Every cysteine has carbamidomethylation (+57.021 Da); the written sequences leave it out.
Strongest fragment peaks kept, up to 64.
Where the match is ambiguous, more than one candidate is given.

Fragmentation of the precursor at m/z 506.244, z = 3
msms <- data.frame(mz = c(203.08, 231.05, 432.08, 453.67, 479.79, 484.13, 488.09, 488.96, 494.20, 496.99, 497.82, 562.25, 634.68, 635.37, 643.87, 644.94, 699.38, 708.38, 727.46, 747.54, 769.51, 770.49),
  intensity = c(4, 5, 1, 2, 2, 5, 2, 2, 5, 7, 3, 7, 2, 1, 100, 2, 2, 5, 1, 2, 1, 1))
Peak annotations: 562.25 y9²⁺, 643.87 y10²⁺, 708.38 y11²⁺, 231.05 b2, 488.96 y8-H2O²⁺, 203.08 a2
Candidates, best first:
* TEYEMTQDLK(+8)DK(+8) | secure
Modified residues: a heavy SILAC label on K10 and a heavy SILAC label on K12; Elemental formula: C51[13C]12H101N11[15N]4O25S; Theoretical neutral mass: 1515.7098 Da; Matched intensity: 75%; Neutral mass: 1515.710 Da

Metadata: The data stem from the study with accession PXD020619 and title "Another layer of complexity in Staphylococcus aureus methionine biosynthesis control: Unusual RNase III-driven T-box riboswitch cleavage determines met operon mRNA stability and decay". The material is from Staphylococcus aureus subsp. aureus str. Newman. The digest was prepared with trypsin. Fragment m/z values are accurate only to about 0.5.